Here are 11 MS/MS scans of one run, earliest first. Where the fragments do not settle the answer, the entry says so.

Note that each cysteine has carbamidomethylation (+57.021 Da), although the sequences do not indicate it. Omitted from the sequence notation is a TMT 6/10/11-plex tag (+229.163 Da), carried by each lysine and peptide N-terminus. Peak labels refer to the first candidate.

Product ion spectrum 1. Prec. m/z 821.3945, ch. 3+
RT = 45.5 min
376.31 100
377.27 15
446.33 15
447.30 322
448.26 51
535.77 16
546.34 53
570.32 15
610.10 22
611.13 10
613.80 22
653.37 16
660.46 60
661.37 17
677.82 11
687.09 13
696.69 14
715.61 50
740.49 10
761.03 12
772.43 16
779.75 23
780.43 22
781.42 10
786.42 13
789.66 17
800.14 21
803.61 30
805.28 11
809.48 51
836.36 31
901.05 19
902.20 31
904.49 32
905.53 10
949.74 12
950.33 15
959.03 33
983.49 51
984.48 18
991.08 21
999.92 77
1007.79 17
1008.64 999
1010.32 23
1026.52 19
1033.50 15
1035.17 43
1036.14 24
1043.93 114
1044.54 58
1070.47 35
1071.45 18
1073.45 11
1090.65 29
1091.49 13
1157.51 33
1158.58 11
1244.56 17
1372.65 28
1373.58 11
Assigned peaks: {"376.31": "y1", "447.30": "y2", "448.26": "y2 M+1", "546.34": "y3", "610.10": "y9 2+", "613.80": "b9-H2O 2+", "660.46": "y4", "661.37": "y4 M+1", "779.75": "b12 2+", "836.36": "b5", "904.49": "y6", "905.53": "y6 M+1", "959.03": "b15 2+", "983.49": "b6", "984.48": "b6 M+1", "1008.64": "b16 2+", "1043.93": "b17 2+ or y17 2+", "1070.47": "b7", "1071.45": "b7 M+1", "1090.65": "y8", "1091.49": "y8 M+1", "1157.51": "b8", "1158.58": "b8 M+1", "1244.56": "b9", "1372.65": "b10", "1373.58": "b10 M+1"}
Putative peptide: FQDSEFSSSQGEDENVAK [0.99]
Monoisotopic mass: 2461.1651 Da
Backbone bonds with an ion: 11 of 17
From protein: Soluble lamin-associated protein of 75 kDa (Fam169a, Q5XG69)
Precursor neutral mass: 2461.162 Da

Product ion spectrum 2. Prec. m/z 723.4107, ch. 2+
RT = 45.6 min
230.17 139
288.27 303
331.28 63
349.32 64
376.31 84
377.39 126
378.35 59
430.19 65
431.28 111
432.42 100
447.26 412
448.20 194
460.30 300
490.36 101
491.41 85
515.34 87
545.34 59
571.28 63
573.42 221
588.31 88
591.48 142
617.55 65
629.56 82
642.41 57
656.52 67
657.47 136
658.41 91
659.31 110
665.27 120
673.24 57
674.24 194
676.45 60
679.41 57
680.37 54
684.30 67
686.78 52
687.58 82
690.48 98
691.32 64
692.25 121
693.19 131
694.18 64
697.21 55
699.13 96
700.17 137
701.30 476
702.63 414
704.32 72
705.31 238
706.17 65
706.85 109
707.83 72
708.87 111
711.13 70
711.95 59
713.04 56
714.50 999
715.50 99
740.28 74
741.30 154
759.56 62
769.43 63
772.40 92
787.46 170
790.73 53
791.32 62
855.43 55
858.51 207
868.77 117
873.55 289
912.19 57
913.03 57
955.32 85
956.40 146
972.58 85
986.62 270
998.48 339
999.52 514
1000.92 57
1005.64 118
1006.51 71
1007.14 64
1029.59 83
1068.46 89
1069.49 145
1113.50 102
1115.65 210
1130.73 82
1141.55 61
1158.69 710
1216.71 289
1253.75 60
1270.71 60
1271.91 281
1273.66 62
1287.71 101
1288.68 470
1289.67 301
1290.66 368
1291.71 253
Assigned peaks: {"376.31": "y1", "490.36": "y3", "769.43": "b7-H2O", "787.46": "b7", "955.32": "b9", "972.58": "y9", "1069.49": "b11", "1141.55": "y11-NH3", "1158.69": "y11"}
Putative peptide: GGELGGSPAGGK as its M+1 isotope [0.40]
Precursor neutral mass: 1444.807 Da (M+1 peak)

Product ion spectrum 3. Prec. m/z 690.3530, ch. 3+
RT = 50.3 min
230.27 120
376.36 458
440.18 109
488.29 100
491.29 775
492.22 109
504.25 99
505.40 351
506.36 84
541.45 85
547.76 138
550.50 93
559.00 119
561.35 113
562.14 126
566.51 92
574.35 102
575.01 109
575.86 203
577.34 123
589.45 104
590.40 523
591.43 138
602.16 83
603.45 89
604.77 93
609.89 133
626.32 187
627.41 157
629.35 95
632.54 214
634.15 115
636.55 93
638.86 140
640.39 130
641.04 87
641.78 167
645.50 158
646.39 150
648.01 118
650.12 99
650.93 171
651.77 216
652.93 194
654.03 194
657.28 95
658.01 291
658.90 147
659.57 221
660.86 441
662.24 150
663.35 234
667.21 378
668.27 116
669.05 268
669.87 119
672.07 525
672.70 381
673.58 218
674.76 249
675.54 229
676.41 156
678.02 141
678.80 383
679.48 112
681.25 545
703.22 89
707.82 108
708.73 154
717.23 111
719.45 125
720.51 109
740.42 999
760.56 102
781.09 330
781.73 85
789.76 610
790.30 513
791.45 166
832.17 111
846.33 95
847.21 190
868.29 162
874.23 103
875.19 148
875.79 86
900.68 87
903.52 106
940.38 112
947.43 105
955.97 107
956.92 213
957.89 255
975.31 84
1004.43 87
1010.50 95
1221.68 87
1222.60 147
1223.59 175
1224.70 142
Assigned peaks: {"376.36": "y1", "488.29": "b7 2+", "491.29": "y2", "492.22": "y2 M+1", "547.76": "y7 2+", "562.14": "b8 2+", "590.40": "y3", "591.43": "y3 M+1", "719.45": "y4", "740.42": "b11 2+", "781.09": "b12-H2O 2+", "789.76": "b12 2+", "846.33": "b6", "947.43": "y6", "1223.59": "y8", "1224.70": "y8 M+1"}
Putative peptide: VTSAEEEFNNQ[Deamidated]VDK [0.50]; VTSAEEEFN[Deamidated]NQVDK [0.30]
Precursor neutral mass: 2068.037 Da

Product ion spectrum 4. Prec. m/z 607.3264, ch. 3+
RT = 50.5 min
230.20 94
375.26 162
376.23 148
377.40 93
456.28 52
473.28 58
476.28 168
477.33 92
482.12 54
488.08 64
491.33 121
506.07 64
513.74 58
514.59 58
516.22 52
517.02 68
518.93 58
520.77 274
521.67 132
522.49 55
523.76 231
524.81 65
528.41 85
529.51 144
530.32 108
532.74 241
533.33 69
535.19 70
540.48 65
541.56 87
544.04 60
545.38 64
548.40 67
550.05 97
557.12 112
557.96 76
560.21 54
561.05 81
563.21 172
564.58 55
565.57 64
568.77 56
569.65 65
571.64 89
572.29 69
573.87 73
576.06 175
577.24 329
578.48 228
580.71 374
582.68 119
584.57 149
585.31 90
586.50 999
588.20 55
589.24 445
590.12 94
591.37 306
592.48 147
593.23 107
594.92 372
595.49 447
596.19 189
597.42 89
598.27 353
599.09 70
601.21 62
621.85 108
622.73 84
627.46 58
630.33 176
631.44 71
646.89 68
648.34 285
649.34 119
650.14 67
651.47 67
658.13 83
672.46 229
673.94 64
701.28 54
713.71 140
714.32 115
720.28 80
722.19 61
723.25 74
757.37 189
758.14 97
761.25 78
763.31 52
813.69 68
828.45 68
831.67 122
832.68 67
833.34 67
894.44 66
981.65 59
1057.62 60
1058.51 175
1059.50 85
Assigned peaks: {"375.26": "y3", "476.28": "y4", "520.77": "b8-H2O 2+", "577.24": "y5", "586.50": "b9 2+", "595.49": "y11 2+", "621.85": "b10 2+", "630.33": "b4", "631.44": "b4 M+1", "648.34": "y6", "649.34": "y6 M+1", "672.46": "b11 2+", "757.37": "b13-H2O 2+", "1058.51": "b8", "1059.50": "b8 M+1"}
Putative peptide: LTADPDSEIATTSLR as its M+1 isotope [0.90]
Monoisotopic mass: 1817.9574 Da
Backbone bonds with an ion: 6 of 14
Precursor neutral mass: 1818.957 Da (M+1 peak)

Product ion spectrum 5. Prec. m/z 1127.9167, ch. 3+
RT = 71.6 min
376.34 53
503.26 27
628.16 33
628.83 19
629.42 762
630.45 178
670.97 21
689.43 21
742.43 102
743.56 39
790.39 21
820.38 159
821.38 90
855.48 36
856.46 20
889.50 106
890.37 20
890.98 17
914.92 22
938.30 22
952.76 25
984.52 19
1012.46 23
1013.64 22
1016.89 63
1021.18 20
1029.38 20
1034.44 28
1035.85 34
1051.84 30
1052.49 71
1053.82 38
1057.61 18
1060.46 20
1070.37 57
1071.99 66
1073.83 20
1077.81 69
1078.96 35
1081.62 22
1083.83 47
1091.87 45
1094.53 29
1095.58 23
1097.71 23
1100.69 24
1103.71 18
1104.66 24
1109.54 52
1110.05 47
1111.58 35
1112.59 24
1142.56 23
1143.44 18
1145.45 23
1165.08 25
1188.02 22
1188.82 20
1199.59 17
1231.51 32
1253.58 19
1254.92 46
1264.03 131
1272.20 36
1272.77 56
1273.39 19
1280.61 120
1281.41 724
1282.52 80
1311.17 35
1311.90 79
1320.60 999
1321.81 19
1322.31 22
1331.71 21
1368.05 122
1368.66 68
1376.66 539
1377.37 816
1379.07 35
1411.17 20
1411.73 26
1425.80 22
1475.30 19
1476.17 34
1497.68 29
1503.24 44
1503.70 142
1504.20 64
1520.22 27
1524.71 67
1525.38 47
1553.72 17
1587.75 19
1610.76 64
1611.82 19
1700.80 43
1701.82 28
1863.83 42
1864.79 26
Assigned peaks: {"376.34": "y1", "503.26": "b3", "629.42": "y4", "630.45": "y4 M+1", "689.43": "b5", "742.43": "y5", "743.56": "y5 M+1", "790.39": "b6", "855.48": "y6", "856.46": "y6 M+1", "889.50": "b7", "890.37": "b7 M+1", "1052.49": "b8", "1081.62": "a9", "1109.54": "b9", "1253.58": "b11", "1264.03": "b22 2+", "1320.60": "b23 2+", "1368.05": "b24-H2O 2+", "1368.66": "b12", "1377.37": "b24 2+", "1411.73": "y24 2+", "1425.80": "b25 2+", "1497.68": "b13", "1503.70": "b27 2+", "1610.76": "b14", "1611.82": "b14 M+1"}
Putative peptide: SSVGETVYGGSDELSDDITQQQ[Deamidated]LLPGVK [0.75]; SSVGETVYGGSDELSDDITQQQLLPGVK as its M+1 isotope [0.20]
From protein: Transcription elongation factor SPT5 (Supt5h, O55201)
Precursor neutral mass: 3380.728 Da

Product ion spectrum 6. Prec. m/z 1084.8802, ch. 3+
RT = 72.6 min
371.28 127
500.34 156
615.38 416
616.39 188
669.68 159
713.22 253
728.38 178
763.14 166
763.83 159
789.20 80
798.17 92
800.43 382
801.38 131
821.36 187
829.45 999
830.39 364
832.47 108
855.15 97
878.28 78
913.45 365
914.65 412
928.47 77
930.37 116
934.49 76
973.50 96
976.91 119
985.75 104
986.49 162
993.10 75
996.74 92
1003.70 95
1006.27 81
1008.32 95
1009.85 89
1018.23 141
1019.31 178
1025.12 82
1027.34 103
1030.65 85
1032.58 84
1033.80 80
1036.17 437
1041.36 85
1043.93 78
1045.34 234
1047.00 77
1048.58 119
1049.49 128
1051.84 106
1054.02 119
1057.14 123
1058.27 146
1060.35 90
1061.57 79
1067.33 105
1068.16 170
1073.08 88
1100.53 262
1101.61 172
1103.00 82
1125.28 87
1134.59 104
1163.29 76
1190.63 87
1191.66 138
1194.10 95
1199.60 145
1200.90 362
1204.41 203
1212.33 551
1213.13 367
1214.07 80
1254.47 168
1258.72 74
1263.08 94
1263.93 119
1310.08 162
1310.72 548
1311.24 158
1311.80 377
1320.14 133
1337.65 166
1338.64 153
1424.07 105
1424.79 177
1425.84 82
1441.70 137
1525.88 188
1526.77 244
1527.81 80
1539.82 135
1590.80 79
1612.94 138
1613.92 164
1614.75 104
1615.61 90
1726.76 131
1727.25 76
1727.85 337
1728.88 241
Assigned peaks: {"371.28": "y3", "500.34": "y4", "615.38": "y5", "728.38": "y6", "763.83": "y14 2+", "800.43": "b5", "801.38": "b5 M+1", "829.45": "y7", "830.39": "y7 M+1", "855.15": "b13-H2O 2+", "913.45": "b6", "914.65": "y17 2+", "928.47": "y8", "1018.23": "b16-H2O 2+", "1027.34": "b16 2+", "1100.53": "y10", "1101.61": "y10 M+1", "1125.28": "b18-H2O 2+", "1190.63": "b8", "1199.60": "y11", "1212.33": "b20 2+", "1337.65": "b9", "1338.64": "b9 M+1", "1424.79": "b10", "1425.84": "b10 M+1", "1525.88": "y14", "1612.94": "b12", "1613.92": "b12 M+1", "1726.76": "b13"}
Putative peptide: EQEAILYNFSSTNPTQVN[Deamidated]GVTIDEPVR as its M+1 isotope [0.90]
Monoisotopic mass: 3250.6197 Da
Backbone bonds with an ion: 15 of 26
From protein: Proliferation marker protein Ki-67 (Mki67, E9PVX6)
Precursor neutral mass: 3251.619 Da (M+1 peak)

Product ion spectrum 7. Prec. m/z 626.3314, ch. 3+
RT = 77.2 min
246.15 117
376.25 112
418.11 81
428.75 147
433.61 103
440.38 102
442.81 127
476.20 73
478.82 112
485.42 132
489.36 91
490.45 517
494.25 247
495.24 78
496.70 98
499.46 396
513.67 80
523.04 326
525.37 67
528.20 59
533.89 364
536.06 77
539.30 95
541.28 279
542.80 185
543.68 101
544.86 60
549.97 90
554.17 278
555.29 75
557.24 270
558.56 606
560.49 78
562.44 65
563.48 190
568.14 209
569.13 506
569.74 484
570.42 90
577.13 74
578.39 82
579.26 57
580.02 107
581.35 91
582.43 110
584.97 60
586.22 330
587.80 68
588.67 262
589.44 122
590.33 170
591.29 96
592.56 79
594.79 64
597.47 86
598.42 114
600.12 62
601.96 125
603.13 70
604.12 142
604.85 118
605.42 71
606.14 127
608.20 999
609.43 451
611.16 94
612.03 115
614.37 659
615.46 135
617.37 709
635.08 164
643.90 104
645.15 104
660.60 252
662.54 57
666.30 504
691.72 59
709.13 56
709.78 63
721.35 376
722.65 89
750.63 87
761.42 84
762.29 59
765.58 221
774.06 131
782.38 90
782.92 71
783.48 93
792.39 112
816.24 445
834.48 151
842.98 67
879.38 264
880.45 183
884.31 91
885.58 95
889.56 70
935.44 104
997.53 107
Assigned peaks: {"246.15": "y2", "440.38": "y8 2+", "476.20": "y4-H2O", "494.25": "y4", "495.24": "y4 M+1", "496.70": "y9 2+", "533.89": "b7-H2O 2+", "542.80": "b7 2+", "578.39": "b8 2+", "604.85": "y11 2+", "608.20": "y5", "635.08": "b9 2+", "691.72": "b10 2+", "721.35": "y6", "750.63": "y13 2+", "765.58": "b11 2+", "783.48": "b4", "792.39": "y7", "816.24": "b12 2+", "879.38": "y8", "880.45": "y8 M+1", "884.31": "b5", "997.53": "b6"}
Putative peptide: FYQDTISALNFTAR as its M+1 isotope [0.99]
Monoisotopic mass: 1874.9730 Da
Backbone bonds with an ion: 11 of 13
From protein: Kinesin-like protein KIF22 (Kif22, Q3V300)
Precursor neutral mass: 1875.972 Da (M+1 peak)

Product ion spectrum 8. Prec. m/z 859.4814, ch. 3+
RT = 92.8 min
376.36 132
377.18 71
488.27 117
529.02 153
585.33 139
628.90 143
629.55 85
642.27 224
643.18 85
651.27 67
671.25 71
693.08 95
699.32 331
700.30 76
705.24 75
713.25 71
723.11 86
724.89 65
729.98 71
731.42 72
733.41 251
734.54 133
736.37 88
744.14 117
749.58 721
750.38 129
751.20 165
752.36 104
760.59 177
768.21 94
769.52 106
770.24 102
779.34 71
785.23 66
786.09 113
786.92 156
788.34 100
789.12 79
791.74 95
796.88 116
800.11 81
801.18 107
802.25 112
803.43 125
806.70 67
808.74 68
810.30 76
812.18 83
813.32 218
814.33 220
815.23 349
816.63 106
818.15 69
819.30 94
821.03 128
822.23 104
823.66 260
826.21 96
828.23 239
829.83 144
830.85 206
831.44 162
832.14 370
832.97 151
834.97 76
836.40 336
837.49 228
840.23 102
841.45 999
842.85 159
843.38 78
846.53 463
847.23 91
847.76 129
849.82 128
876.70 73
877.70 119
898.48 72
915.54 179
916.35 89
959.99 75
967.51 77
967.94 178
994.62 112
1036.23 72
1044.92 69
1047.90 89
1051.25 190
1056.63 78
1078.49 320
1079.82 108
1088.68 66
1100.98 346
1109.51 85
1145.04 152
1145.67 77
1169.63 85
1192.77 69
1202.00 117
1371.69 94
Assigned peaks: {"488.27": "y4", "642.27": "y6", "643.18": "y6 M+1", "651.27": "y12-H2O 2+", "693.08": "b11 2+", "699.32": "y7", "700.30": "y7 M+1", "733.41": "b5", "734.54": "b5 M+1", "749.58": "b12 2+", "760.59": "y14 2+", "814.33": "y8", "831.44": "b13 2+", "846.53": "b6", "898.48": "y9-NH3", "915.54": "y9 or a7", "967.51": "b16 2+", "1056.63": "b8", "1078.49": "y10", "1169.63": "b9"}
Putative peptide: TAAFLLPILSQIYTDGPGEALR as its M+1 isotope [0.99]
Monoisotopic mass: 2574.4260 Da
Backbone bonds with an ion: 11 of 21
From protein: Putative ATP-dependent RNA helicase Pl10 (D1Pas1, P16381)
Precursor neutral mass: 2575.422 Da (M+1 peak)

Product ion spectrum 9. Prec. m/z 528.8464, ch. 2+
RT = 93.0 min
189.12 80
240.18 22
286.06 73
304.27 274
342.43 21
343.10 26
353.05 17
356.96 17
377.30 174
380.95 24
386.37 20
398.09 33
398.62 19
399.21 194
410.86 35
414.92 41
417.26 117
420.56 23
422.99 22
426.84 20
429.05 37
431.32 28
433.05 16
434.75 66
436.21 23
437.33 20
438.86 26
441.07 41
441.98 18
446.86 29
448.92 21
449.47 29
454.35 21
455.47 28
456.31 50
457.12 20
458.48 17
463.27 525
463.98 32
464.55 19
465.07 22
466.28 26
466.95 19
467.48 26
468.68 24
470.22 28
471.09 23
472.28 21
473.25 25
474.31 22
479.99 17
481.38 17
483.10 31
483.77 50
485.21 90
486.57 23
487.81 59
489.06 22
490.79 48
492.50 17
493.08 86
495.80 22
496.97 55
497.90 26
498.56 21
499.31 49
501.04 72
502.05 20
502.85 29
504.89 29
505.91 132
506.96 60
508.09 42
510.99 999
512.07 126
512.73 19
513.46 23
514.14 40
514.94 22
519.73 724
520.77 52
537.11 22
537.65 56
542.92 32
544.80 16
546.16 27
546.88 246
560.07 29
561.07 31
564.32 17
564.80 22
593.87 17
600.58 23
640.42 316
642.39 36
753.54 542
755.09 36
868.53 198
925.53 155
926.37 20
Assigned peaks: {"189.12": "y2", "304.27": "y3", "399.21": "y4-H2O", "417.26": "y4", "456.31": "b2", "457.12": "b2 M+1", "499.31": "a3", "519.73": "parent-H2O 2+", "640.42": "b4", "753.54": "b5", "868.53": "b6", "925.53": "b7", "926.37": "b7 M+1"}
Putative peptide: LLALIN[Deamidated]GL [0.99]
Monoisotopic mass: 1055.6793 Da
Backbone bonds with an ion: 5 of 7
From protein: DNA mismatch repair protein Msh6 (Msh6, P54276)
Precursor neutral mass: 1055.678 Da

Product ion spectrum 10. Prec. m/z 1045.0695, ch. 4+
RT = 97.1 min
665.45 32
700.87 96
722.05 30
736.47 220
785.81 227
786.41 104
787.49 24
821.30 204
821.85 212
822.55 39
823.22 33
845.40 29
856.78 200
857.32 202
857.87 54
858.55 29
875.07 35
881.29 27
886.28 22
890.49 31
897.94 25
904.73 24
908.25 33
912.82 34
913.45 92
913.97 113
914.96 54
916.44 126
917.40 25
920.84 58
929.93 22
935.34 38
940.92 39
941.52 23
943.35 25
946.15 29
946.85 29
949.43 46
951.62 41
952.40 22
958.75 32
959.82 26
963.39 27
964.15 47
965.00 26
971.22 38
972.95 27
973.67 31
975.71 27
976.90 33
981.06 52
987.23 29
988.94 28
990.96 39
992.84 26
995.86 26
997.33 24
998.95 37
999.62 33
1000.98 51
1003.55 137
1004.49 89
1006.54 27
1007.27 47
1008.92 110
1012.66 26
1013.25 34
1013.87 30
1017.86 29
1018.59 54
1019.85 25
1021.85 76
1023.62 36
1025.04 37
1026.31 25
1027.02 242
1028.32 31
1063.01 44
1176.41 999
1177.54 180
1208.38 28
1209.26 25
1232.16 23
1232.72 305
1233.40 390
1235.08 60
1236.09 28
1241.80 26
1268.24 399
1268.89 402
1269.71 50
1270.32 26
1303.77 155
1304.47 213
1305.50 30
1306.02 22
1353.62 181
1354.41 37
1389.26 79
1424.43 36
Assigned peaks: {"700.87": "b13 2+", "736.47": "b14 2+", "845.40": "b6", "913.97": "b18 2+", "916.44": "b7", "917.40": "b7 M+1", "1003.55": "b8", "1004.49": "b8 M+1", "1176.41": "y19 2+", "1232.72": "y20 2+", "1268.24": "y21 2+", "1303.77": "y22 2+", "1353.62": "y23 2+"}
Putative peptide: ASPCSLASPSAAAAVAAIPADMAAVLQQVLERPELNK as its M+1 isotope [0.90]
Monoisotopic mass: 4175.2488 Da
Backbone bonds with an ion: 9 of 36
From protein: Nucleoprotein TPR (Tpr, F6ZDS4)
Precursor neutral mass: 4176.249 Da (M+1 peak)

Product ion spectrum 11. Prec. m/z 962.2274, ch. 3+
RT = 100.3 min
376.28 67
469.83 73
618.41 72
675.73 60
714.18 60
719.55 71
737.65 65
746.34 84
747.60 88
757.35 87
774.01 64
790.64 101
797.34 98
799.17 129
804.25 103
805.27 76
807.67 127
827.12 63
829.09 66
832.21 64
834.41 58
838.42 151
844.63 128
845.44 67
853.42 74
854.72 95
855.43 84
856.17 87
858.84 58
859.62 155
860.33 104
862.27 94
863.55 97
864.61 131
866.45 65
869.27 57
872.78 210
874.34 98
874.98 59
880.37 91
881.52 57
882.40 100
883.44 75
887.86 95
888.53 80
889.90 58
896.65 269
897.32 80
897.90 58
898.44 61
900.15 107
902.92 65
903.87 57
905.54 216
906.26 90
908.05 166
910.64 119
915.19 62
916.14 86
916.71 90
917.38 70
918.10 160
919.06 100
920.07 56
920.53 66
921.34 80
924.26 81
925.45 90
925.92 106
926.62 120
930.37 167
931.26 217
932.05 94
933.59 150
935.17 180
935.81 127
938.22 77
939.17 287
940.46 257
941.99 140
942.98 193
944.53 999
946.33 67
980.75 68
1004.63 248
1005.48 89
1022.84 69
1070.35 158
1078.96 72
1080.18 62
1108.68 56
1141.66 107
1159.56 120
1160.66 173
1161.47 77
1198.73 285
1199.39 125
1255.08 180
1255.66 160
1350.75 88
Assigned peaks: {"376.28": "y1", "618.41": "y3", "746.34": "y4", "757.35": "b5", "799.17": "b13 2+", "855.43": "b14 2+", "859.62": "y5", "1141.66": "b9-H2O", "1159.56": "b9"}
Putative peptide: EITAIESSVPVQLLESVLQELK as its M+1 isotope [0.75]
Precursor neutral mass: 2883.660 Da (M+1 peak)

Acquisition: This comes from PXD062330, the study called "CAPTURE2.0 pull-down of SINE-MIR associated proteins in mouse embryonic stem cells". Sample: Mus musculus. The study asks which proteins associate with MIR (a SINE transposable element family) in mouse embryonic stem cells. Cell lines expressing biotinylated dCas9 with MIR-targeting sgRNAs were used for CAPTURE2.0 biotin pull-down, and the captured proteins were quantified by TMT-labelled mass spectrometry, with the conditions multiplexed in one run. CAPTURE2.0 biotin pull-down eluates digested on S-Trap micro columns, TMTsixplex labelled and pooled; nanoLC on ACQUITY BEH C18 column coupled to Orbitrap Eclipse Tribrid, LC-MS/MS. Experimental condition: strain: embryonic stem cells; material: cells; extract: CAPTURE2.0 biotin pull-down (biotinylated dCas9 with MIR-targeting sgRNAs). Cleaved with trypsin. MS2 spectra: CID, acquired on Orbitrap Eclipse. Fragments were measured at unit resolution, so match them within 0.5 m/z.